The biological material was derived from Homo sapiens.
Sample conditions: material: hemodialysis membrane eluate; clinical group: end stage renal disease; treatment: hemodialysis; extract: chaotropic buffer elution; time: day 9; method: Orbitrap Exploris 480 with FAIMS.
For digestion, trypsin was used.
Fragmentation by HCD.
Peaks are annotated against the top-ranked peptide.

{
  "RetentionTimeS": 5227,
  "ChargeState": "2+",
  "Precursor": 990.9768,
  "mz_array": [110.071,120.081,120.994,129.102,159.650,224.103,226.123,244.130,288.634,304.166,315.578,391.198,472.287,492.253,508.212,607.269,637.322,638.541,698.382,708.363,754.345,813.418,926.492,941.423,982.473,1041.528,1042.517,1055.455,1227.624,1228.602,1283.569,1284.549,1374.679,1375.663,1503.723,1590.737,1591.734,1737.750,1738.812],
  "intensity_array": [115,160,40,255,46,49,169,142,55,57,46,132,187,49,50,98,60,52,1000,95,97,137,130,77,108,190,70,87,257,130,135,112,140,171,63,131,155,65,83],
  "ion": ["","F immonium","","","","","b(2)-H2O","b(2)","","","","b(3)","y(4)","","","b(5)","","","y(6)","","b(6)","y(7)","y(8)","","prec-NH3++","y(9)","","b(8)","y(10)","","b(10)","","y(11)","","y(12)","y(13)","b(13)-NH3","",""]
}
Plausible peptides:
- DKFSEFWDLDPEVRPT - 99%
PTMs: none
Calculated monoisotopic mass: 1979.9265 Da
Mass error: +6.3 ppm
Matched intensity: 68%
Cleavages seen: 10 of 15
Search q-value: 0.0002
Neutral mass: 1979.939 Da
Peptide ends: one end was not made by the enzyme
Order not fixed by the main ion series: D1-K2, P11-E12, V13-T16